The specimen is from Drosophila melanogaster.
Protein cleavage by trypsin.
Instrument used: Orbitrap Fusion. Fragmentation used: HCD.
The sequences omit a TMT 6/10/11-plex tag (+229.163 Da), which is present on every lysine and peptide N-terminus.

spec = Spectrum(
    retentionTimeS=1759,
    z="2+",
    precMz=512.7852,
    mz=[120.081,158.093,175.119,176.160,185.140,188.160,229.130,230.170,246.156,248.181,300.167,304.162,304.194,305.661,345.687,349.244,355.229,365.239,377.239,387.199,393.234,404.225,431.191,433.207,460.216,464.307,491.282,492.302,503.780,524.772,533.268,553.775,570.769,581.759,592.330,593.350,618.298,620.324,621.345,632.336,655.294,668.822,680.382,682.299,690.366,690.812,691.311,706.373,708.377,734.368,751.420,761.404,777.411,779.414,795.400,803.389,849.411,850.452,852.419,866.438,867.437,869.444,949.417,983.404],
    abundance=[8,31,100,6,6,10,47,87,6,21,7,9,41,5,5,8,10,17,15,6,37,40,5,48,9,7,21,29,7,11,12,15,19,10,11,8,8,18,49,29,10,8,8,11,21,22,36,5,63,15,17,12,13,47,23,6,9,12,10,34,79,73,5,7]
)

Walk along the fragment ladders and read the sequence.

Precursor (2+) at m/z 512.7852: neutral mass 1023.556 Da.

In the y series, reading runs from the C-terminus and begins at water plus a proton (19.018):
y1 175.119: +156.101 = R
y2 246.156: +71.037 = A
y4 404.225: +158.069 = a gap that may be A + S, or G + T (this step gives no order)
y5 533.268: +129.043 = E
y6 632.336: +99.068 = V
Step from the final y ion to the whole peptide (MH+): 392.23 = Y with the terminal +229.16

From the N-terminus, the b series, with one proton (1.007) as its origin:
b1 393.234: +392.227 = Y with the terminal +229.16
b2 492.302: +99.068 = V
b3 621.345: +129.043 = E
b4 708.377: +87.032 = S
b5 779.414: +71.037 = A
b6 850.452: +71.038 = A
Remainder from the last b ion to MH+ minus water: 156.10 = R

The assignment is YVESAAR, and calculation gives its mass as 1023.555 Da.

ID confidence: 0.99
Explained peaks:
mz,ion
158.09,y1-NH3+
175.12,y1+
229.13,y2-NH3+
230.17,intact tag
246.16,y2+
300.17,y3-NH3+
365.24,a1+
387.20,y4-NH3+
393.23,b1+
404.23,y4+
464.31,a2+
492.30,b2+
503.78,parent-H2O++
533.27,y5+
593.35,a3+
621.35,b3+
632.34,y6+
680.38,a4+
690.37,b4-H2O+
708.38,b4+
751.42,a5+
761.40,b5-H2O+
779.41,b5+
850.45,b6+